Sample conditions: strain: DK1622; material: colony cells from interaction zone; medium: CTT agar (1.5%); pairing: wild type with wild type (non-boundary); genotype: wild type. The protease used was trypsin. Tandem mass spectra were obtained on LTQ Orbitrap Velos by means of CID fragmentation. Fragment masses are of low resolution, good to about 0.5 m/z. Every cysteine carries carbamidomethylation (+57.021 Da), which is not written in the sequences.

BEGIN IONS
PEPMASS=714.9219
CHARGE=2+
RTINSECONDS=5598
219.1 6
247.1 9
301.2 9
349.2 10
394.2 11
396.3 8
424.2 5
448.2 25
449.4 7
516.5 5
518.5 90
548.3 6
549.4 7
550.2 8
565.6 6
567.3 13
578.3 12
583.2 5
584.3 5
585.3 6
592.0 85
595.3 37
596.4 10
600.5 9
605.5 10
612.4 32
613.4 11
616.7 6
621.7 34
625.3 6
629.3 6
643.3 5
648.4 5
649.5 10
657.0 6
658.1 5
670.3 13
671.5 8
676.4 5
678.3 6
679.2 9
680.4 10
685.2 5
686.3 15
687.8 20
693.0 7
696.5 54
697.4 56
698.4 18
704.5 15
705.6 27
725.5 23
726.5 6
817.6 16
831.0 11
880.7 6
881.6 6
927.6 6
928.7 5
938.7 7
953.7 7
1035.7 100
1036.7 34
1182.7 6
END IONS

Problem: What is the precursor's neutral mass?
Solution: A neutral mass of 1427.829 Da follows from (m/z − 1.00728) × 2.

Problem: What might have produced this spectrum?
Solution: VFFPGGVLPLAVGR
Est. probability: 99%

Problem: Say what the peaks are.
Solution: y6+ (612.4) | y7+ (725.5) | y10+ (938.7) | y11+ (1035.7) | y11++ (518.5) | y12+ (1182.7) | y12++ (592.0) | b2+ (247.1) | b3+ (394.2) | b5+ (548.3) | b6+ (605.5) | b7+ (704.5) | b8+ (817.6) | b7-H2O+ (686.3) | a7+ (676.4) | y6+ M+1 (613.4) | y7+ M+1 (726.5) | y11+ M+1 (1036.7)

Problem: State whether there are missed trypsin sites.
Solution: No.

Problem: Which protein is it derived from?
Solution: Lon protease 2 (lon2, P36774), residues 42 to 55; it is shared, with other genes numbering 1.

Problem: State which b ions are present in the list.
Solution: b2, b3, b5, b6, b7 and b8.

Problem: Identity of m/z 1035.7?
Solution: The peak at m/z 1035.7 is y11+: the last 11 residues (PGGVLPLAVGR), charge 1+.